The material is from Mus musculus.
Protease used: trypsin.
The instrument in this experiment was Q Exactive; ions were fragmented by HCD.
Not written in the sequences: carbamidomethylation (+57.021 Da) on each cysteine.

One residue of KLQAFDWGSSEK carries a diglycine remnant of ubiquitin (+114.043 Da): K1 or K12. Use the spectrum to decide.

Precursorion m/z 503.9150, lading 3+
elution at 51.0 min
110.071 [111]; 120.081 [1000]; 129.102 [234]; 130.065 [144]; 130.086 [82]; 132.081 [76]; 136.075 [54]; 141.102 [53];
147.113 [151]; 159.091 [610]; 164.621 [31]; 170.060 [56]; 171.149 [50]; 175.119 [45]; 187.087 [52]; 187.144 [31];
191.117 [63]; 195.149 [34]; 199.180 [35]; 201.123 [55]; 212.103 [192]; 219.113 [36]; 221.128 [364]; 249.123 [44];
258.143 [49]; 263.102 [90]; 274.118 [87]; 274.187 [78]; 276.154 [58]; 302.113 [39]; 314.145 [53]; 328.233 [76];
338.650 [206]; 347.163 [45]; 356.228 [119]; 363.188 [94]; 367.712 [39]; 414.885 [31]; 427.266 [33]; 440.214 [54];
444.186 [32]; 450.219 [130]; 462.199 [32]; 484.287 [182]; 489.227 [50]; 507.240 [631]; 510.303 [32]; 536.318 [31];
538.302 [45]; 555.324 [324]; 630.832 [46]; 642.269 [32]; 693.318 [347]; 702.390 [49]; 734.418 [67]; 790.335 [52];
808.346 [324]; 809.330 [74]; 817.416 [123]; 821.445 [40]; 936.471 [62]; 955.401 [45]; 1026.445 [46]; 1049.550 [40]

When tested against y5 at 507.240, b4 at 555.324 and y6 at 693.318, the placement at K1 holds and the placement at K12 does not. The peptide is K[+114.0429]LQAFDWGSSEK; the site is K1.

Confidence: confident, 99%
Ion assignments: imm F 120.081, y1-H2O 129.102, y1-NH3 130.086, y1 147.113, imm W 159.091, internal AF-CO 191.117, internal AF 219.113, y2-H2O 258.143, internal FD 263.102, internal DW-CO 274.118, y2 276.154, internal DW 302.113, a2 328.233, y6-NH3^2 338.650, y6^2 347.163, b2 356.228, y3 363.188, y4 450.219, internal QAFD 462.199, b3 484.287, y5-H2O 489.227, y5 507.240, b4-NH3 538.302, b4 555.324, y6 693.318, b5 702.390, y7-H2O 790.335, y7 808.346, b6 817.416, y9 1026.445